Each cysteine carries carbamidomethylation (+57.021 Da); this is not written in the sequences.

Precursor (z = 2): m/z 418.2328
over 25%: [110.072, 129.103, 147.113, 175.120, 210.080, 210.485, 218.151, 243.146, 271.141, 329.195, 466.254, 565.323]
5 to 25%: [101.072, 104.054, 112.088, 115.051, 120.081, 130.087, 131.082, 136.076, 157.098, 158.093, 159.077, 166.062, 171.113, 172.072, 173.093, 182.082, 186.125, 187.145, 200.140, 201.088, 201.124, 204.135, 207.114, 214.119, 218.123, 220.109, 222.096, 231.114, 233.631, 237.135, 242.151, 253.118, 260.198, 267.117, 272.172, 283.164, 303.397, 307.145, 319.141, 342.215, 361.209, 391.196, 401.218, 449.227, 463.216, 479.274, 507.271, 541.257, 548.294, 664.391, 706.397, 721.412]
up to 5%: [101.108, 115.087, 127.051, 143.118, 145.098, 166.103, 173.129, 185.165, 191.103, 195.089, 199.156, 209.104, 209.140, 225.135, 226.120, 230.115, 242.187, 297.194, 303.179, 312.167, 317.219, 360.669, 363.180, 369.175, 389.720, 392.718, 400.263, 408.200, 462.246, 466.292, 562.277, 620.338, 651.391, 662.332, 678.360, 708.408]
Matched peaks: 175.120: y(1); 272.172: y(2); 329.195: y(3); 466.254: y(4); 233.631: y(4)²⁺; 565.323: y(5); 283.164: y(5)²⁺; 664.391: y(6); 721.412: y(7); 361.209: y(7)²⁺; 389.720: y(8)²⁺; 115.051: b(2); 172.072: b(3); 271.141: b(4); 507.271: b(6); 158.093: y(1)-NH3; 312.167: y(3)-NH3; 449.227: y(4)-NH3; 548.294: y(5)-NH3; 243.146: a(4); 479.274: a(6); 214.119: internal-GGV; 110.072: imm. H; 112.088: imm. R-NH3
Proposed peptides:
  GGGVVHGPR, very strong
Chemical formula: C35H58N14O10
Calculated monoisotopic mass: 834.4460 Da
Matched intensity: 43%
Bonds covered: 8 of 8
Neutral mass: 834.451 Da
Stretches of unproven order: none

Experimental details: Sample: Drosophila melanogaster. The digest was prepared with trypsin. Fragmentation mode: HCD.